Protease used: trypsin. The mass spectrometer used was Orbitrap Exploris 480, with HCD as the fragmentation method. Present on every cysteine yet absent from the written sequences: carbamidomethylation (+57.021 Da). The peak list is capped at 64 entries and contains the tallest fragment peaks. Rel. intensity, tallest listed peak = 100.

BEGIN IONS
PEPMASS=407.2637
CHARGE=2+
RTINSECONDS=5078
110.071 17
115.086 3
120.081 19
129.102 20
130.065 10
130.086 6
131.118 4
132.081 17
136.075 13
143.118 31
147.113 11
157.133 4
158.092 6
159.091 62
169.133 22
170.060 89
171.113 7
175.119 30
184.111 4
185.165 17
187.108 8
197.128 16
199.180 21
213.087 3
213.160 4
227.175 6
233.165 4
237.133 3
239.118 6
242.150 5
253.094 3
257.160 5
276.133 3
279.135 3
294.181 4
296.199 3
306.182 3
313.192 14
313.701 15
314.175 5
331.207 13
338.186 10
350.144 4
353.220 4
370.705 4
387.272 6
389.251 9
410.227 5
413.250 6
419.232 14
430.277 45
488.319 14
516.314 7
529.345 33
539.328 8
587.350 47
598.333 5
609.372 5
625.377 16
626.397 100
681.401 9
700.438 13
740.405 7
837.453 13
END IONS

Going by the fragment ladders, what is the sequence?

The neutral mass of the precursor (m/z 407.2637, 2+) is 812.513 Da.

The y series goes from the C-terminus, and its starting value is water plus a proton (19.018):
y1 175.119: +156.101 = R
y3 387.272: +212.153 = a gap that could be L/I + V
y4 516.314: +129.042 = E
y5 587.350: +71.036 = A
y6 700.438: +113.088 = L/I
Final y -> MH+: 113.08 = L/I

Combined: LLAE(212.153 Da)R. These steps give only the mass of each gap. Read L as L or I.

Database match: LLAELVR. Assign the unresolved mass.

212.153 Da is LV, whose residues add up to 212.152.
The peptide's calculated mass is 812.512 Da.

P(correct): 0.99
Peak annotations:
158.092: y_1-NH3+
175.119: y_1+
199.180: a_2+
227.175: b_2+
257.160: y_2-NH3+
294.181: y_5++
387.272: y_3+
516.314: y_4+
587.350: y_5+
700.438: y_6+
Probable co-eluting peptide: GLLVPDHVITR (3+, m/z 407.24): b_2+ 171.113, y_3+ 389.251, y_4+ 488.319, y_5+ 625.377, y_6+ 740.405, y_7+ 837.453